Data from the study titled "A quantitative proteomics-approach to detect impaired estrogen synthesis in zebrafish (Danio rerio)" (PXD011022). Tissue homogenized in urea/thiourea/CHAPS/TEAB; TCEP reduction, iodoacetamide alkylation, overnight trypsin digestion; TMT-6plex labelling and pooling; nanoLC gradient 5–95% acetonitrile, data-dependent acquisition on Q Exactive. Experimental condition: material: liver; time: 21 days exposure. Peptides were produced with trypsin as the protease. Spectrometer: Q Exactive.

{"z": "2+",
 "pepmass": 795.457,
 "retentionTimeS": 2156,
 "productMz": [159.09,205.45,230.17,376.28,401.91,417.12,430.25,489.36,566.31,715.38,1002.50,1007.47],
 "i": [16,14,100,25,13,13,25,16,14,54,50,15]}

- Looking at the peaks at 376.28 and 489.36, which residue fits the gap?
  They sit 113.08 apart, and that matches leucine or isoleucine (L/I) (residue mass 113.08).

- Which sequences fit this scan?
  (tmt)-AELGDATDVIK(tmt)
Assignment confidence: 99%

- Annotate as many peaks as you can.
  y1 +K(tmt) 376.28 | y2 +I 489.36 | b2 +(tmt)-AE 430.25 | b5 +LGD 715.38 | b8 +ATD 1002.50 | tag ion 230.17

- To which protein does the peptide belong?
  Villin-1 (vil1, F1QVU3), residues 732 to 742.

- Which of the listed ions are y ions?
  y1 and y2.

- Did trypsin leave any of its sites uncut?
  Zero.